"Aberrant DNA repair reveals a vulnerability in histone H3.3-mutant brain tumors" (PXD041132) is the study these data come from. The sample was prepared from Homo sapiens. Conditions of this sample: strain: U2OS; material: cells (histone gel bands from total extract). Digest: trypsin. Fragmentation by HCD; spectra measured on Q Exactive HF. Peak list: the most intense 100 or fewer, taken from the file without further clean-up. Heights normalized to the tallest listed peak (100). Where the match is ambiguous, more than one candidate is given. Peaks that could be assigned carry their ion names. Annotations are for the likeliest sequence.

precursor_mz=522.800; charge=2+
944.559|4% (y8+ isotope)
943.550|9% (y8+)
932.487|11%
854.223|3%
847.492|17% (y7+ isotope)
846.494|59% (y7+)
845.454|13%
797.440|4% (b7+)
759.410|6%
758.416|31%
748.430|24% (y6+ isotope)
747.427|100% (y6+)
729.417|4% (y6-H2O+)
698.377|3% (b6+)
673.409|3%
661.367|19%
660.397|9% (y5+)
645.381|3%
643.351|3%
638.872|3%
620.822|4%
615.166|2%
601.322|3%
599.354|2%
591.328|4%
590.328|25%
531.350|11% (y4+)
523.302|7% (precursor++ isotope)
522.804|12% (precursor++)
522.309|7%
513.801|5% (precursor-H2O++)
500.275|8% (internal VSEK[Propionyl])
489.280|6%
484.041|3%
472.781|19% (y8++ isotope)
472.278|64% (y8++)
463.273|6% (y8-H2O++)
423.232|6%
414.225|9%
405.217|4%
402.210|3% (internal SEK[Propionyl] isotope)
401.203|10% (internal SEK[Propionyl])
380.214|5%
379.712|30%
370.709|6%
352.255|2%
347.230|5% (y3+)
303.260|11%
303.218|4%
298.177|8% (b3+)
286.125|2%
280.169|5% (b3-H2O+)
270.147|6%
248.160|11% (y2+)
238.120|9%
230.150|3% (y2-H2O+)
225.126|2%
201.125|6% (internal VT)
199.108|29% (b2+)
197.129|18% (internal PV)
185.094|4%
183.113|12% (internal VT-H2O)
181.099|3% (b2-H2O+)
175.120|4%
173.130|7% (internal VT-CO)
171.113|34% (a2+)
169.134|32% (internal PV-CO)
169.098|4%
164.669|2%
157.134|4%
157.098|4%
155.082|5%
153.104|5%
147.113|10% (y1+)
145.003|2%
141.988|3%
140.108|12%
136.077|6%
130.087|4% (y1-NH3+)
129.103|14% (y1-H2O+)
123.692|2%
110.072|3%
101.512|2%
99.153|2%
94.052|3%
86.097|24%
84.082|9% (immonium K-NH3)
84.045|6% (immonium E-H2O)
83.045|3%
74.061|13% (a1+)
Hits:
- TPVSEK[Propionyl]VTK: 90%
PTMs: propionylation on K6
Calculated mass: 1043.5863 Da
Bonds covered: 8 of 8
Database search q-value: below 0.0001